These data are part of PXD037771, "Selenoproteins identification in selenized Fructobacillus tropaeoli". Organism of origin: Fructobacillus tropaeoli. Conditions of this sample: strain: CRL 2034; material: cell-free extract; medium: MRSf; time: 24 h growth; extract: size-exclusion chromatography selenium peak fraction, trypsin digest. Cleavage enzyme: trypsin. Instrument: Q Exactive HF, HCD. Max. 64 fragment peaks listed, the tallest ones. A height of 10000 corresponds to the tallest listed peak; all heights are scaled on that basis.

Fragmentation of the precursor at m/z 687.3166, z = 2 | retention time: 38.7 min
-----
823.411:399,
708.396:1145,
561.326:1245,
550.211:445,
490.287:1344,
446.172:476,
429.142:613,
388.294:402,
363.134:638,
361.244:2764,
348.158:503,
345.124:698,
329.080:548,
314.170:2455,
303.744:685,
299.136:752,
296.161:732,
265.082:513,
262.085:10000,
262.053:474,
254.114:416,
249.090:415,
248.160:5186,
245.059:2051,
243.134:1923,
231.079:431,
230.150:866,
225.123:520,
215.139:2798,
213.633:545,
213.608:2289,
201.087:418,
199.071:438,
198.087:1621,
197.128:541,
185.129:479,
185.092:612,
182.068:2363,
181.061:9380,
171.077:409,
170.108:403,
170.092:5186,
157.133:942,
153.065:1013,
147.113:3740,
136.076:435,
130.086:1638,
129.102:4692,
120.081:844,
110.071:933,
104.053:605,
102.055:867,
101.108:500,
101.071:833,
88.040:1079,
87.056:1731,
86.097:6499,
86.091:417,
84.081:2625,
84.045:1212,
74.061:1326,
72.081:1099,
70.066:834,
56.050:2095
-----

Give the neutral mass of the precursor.
The m/z less the proton mass (1.00728), all multiplied by 2, is 1372.619 Da.

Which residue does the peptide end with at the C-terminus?
K, that is, lysine.

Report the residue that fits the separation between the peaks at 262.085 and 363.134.
The spacing comes out at 101.049. That corresponds to threonine (T), residue mass 101.048.

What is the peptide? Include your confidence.
NM[+15.9949]TTSDFAEITK
Estimated confidence: 99%

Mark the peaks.
74.061: imm T
84.045: imm E-18
84.081: imm K-17
86.097: imm L/I
87.056: a1
88.040: imm D
101.108: imm K
102.055: imm E
104.053: imm M
120.081: imm F
129.102: y1-18
130.086: y1-17
147.113: y1
197.128: internal IT-18
198.087: b2-64
201.087: internal AE
215.139: internal IT
225.123: internal EI-18
230.150: y2-18
231.079: internal M[+15.9949]T-18
243.134: internal EI
245.059: b2-17
248.160: y2
249.090: internal M[+15.9949]T
262.085: b2
296.161: internal AEI-18
299.136: b3-64
314.170: internal AEI
345.124: b3-18
348.158: internal FAE
361.244: y3
363.134: b3
446.172: b4-18
490.287: y4
561.326: y5
708.396: y6